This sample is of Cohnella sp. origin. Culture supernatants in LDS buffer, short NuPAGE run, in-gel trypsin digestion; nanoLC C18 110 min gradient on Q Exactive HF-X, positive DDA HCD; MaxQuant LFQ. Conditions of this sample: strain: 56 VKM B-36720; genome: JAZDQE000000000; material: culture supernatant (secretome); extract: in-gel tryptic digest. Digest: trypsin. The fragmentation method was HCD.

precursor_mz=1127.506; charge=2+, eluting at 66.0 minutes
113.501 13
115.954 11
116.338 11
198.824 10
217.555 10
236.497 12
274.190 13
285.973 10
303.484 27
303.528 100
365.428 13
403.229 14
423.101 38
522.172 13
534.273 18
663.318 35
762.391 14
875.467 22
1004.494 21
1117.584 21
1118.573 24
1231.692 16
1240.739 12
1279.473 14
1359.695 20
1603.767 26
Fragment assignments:
423.101	b3
663.318	y5
1603.767	y13
875.467	y7
1117.584	y9
1004.494	y8
1359.695	y11
534.273	y4
762.391	y6
403.229	y3
274.190	y2
522.172	b4
Possible identities:
1) C(cam)DM(ox)VEDEELLELVEMEVR (99%)
Mods: carbamidomethylation on C1 and oxidation on M3
Formula: C92H152N22O37S3
Calculated monoisotopic mass: 2252.9851 Da
Cleavages seen: 12 of 17
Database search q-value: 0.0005
Order not shown by the fragments: C1-M3, D6-E7, E8-L9, V17-R18